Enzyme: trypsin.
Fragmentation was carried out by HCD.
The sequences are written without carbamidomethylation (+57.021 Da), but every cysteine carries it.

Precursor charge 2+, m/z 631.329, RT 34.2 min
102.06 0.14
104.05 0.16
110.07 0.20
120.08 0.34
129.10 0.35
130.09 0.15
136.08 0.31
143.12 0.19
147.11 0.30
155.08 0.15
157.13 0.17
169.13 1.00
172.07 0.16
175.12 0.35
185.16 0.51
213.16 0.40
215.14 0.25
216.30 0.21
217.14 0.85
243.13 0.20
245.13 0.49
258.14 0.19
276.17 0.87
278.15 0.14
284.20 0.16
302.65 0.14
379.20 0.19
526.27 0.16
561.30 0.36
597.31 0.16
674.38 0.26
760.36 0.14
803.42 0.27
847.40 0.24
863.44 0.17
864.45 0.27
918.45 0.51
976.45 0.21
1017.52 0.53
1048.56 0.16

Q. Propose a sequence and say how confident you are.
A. LMVDELGLDTR, firm, 99%

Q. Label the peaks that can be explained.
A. imm E (102.06) | imm M (104.05) | y1 (175.12) | a2 (217.14) | b2 (245.13) | y2 (276.17) | int(LGL) (284.20) | y5 (561.30) | y6 (674.38) | y7 (803.42) | y8 (918.45) | y9 (1017.52)

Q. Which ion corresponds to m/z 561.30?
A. That peak, m/z 561.30, is y5: the last 5 residues (GLDTR), charge 1+.

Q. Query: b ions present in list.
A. b2.

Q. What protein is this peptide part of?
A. ATP-dependent 6-phosphofructokinase (EmuJ_001128600, A0A068YG69), residues 320 to 330.

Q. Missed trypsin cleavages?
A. No missed cleavages.